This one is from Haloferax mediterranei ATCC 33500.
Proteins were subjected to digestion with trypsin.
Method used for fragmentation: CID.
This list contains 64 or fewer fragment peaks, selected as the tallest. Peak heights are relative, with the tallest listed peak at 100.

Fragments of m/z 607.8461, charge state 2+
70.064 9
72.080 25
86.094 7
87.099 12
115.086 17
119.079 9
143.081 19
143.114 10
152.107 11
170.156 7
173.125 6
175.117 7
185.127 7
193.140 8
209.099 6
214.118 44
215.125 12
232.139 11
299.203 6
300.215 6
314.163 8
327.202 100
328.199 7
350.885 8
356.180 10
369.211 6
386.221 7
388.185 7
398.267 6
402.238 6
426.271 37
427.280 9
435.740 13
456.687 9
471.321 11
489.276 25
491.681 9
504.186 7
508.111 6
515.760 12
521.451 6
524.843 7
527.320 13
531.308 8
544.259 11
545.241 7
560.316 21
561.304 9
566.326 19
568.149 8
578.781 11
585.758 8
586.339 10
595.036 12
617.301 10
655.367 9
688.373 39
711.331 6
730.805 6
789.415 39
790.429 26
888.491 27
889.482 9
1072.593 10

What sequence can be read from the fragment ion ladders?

From precursor m/z 607.8461 and charge 2+, the neutral mass comes to 1213.678 Da.

y ions read from the C-terminal end; the starting point is water plus a proton (19.018):
y1 175.117: +156.099 = R
y2 232.139: +57.022 = G
y4 402.238: +170.099 = perhaps A + V, or G + L/I (order unknown)
y5 489.276: +87.038 = S
y6 560.316: +71.040 = A
y(n) 688.373: +128.057 = perhaps Q, or A + G (order unknown)
y(n) 789.415: +101.042 = T
y(n) 888.491: +99.076 = V
y(n) 1072.593: +184.102 = perhaps A + L/I, or P + S (order unknown)
MH+ minus the last y ion: 142.09 = a gap consistent with A + A

In the b series, reading runs from the N-terminus and begins at a proton (1.007):
b(n) 143.081: +142.074 = a gap consistent with A + A
b(n) 214.118: +71.037 = A
b(n) 327.202: +113.084 = L/I
b(n) 426.271: +99.069 = V
b(n) 527.320: +101.049 = T
b(n) 655.367: +128.047 = perhaps Q, or A + G (order unknown)

Partial sequence: [142.074 Da]ALVT[128.047 Da]AS[170.099 Da]GR. L = Leu or Ile.

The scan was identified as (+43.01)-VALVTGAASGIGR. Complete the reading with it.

- (+43.01)-V: calculated 142.074, observed 142.074
- GA: calculated 128.059, observed 128.047
- GI: calculated 170.106, observed 170.099
Peptide mass: 1213.678 Da (calculated).

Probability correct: 90%
Fragment ions: 175.117 y1, 232.139 y2, 402.238 y4, 489.276 y5, 560.316 y6, 688.373 y8, 789.415 y9, 888.491 y10, 1072.593 y12, 143.081 b1, 214.118 b2, 327.202 b3, 426.271 b4, 527.320 b5, 655.367 b7, 328.199 y3-NH3, 435.740 y10-H2O++, 566.326 b6-H2O, 115.086 a1, 299.203 a3, 185.127 int(AL), 72.080 imm V, 86.094 imm L/I